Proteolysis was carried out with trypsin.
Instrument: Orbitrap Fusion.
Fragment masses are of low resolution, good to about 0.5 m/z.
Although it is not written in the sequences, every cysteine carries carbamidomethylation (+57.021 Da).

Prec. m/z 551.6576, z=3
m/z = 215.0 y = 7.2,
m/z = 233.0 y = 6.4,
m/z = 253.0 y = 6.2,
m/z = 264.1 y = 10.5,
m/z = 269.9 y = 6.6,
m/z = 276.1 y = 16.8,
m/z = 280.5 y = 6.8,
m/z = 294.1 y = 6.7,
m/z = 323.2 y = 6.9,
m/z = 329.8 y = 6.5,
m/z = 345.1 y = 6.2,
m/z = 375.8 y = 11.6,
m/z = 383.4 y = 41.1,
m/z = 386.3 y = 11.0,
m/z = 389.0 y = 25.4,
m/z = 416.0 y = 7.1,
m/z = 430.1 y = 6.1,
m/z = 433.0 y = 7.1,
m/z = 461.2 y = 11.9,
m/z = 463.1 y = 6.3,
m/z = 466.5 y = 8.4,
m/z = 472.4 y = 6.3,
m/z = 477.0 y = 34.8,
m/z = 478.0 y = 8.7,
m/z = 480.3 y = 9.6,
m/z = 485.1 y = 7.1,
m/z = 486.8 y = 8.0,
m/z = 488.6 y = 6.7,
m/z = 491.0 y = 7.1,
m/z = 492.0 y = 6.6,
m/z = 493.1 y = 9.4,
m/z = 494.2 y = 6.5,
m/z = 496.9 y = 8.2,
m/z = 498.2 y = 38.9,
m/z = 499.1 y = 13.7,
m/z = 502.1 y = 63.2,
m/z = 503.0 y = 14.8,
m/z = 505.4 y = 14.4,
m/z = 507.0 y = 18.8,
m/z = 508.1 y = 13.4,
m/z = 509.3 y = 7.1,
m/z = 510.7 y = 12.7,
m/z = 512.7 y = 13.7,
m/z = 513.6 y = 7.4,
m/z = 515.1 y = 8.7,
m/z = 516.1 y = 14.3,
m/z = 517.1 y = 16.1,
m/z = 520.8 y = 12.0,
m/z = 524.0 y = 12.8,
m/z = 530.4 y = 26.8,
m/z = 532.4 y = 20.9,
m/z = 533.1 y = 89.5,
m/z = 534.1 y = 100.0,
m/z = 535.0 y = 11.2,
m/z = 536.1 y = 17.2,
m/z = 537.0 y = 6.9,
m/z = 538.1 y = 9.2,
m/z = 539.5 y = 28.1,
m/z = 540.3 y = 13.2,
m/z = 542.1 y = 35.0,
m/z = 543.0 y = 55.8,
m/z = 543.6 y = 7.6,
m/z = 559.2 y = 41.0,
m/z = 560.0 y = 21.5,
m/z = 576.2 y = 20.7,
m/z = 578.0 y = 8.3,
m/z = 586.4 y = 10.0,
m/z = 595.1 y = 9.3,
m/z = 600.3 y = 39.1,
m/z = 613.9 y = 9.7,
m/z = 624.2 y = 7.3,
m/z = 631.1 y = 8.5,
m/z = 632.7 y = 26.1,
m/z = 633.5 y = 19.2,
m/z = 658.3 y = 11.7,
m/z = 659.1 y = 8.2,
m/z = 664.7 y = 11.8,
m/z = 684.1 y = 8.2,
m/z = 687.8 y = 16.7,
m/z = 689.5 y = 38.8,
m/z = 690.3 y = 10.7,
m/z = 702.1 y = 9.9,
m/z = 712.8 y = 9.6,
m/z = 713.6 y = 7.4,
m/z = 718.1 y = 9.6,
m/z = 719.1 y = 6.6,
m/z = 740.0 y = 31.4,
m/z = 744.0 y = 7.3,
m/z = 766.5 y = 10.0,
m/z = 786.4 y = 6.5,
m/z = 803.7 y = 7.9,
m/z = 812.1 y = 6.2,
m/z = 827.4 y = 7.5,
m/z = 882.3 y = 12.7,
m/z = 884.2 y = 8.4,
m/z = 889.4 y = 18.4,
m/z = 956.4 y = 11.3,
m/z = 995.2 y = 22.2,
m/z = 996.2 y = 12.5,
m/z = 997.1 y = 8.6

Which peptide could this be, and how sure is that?
1. LPVVDDSGVLVGLLTR [secure]

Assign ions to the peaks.
y2 at 276.1, y7++ at 386.3, y3 at 389.0, y4-NH3 at 485.1, b10++ at 498.2, y4 at 502.1, y4 isotope at 503.0, b5 at 524.0, y5 at 559.2, b12++ at 576.2, b13++ at 632.7, y6 at 658.3, b14++ at 689.5, b15++ at 740.0, b9 at 882.3, b10 at 995.2, b10 isotope at 996.2

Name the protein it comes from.
CBS domain-containing protein (KP509_19G055500, A0A8T2SMA7), residues 222 to 237.

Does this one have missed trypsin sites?
Missed cleavages: none.